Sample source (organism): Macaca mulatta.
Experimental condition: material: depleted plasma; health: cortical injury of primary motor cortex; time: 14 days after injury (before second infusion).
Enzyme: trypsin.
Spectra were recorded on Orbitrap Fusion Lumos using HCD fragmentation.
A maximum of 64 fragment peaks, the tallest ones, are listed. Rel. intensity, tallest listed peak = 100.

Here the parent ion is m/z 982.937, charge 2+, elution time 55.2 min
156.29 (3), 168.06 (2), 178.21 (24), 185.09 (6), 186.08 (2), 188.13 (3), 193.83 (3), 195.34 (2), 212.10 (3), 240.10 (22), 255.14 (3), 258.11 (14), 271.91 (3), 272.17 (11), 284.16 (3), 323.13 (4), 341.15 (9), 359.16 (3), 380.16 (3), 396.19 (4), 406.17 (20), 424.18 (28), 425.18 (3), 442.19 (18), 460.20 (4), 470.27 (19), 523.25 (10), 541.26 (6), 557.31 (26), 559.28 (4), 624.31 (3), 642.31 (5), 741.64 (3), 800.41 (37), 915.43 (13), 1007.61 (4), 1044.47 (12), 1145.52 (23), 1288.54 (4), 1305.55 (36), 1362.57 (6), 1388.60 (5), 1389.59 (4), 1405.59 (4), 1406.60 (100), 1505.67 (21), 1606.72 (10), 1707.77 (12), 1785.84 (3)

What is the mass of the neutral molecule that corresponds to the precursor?
Take the m/z, subtract 1.00728, multiply what remains by 2, and you get 1963.859 Da.

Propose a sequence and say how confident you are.
EQTTVTC[Carbamidomethyl]TEN[Deamidated]GWSPTPR (99%)

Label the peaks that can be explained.
SP internal 185.09; b2-H2O 240.10; y2-NH3 255.14; b2 258.11; y2 272.17; b3-H2O 341.15; b3 359.16; b4-H2O 442.19; b4 460.20; y4 470.27; b5-H2O 541.26; y5 557.31; b5 559.28; b6-H2O 642.31; y7 800.41; y8 915.43; y9 1044.47; y10 1145.52; y11 1305.55; y12 1406.60; y13 1505.67; y14 1606.72; y15 1707.77

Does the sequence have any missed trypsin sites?
No missed cleavages.

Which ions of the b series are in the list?
b2, b3, b4 and b5.